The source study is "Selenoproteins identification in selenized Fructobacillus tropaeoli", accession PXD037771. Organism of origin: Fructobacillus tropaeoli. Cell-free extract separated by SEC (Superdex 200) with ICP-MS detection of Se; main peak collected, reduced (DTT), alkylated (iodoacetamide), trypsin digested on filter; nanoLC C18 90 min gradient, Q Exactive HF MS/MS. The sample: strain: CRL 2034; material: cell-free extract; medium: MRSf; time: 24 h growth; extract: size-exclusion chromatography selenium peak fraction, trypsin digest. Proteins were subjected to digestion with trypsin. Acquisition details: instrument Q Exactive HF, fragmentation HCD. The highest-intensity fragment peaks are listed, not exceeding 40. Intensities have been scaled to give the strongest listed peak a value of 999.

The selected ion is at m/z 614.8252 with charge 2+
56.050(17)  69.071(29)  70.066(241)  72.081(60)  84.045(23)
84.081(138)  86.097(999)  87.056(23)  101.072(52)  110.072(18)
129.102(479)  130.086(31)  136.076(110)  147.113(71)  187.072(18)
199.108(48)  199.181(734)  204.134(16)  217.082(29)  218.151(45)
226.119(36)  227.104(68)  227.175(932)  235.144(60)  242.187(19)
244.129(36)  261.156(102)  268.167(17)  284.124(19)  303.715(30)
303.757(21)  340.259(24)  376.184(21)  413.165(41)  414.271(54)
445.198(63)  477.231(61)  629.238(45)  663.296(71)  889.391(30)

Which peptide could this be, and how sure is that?
IIIPEGETDNK
Estimated confidence: 0.99

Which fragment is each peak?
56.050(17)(none)  69.071(29)(none)  70.066(241)(immonium P)  72.081(60)(none)  84.045(23)(immonium E-H2O)
84.081(138)(immonium K-NH3)  86.097(999)(immonium L/I)  87.056(23)(immonium N)  101.072(52)(none)  110.072(18)(none)
129.102(479)(y1-H2O)  130.086(31)(y1-NH3)  136.076(110)(none)  147.113(71)(y1)  187.072(18)(int EG)
199.108(48)(int PE-CO)  199.181(734)(a2)  204.134(16)(none)  217.082(29)(int TD)  218.151(45)(none)
226.119(36)(none)  227.104(68)(int PE)  227.175(932)(b2)  235.144(60)(none)  242.187(19)(none)
244.129(36)(y2-NH3)  261.156(102)(y2)  268.167(17)(none)  284.124(19)(int PEG)  303.715(30)(none)
303.757(21)(none)  340.259(24)(b3)  376.184(21)(y3)  413.165(41)(int PEGE)  414.271(54)(none)
445.198(63)(y8++)  477.231(61)(y4)  629.238(45)(int PEGETD)  663.296(71)(y6)  889.391(30)(y8)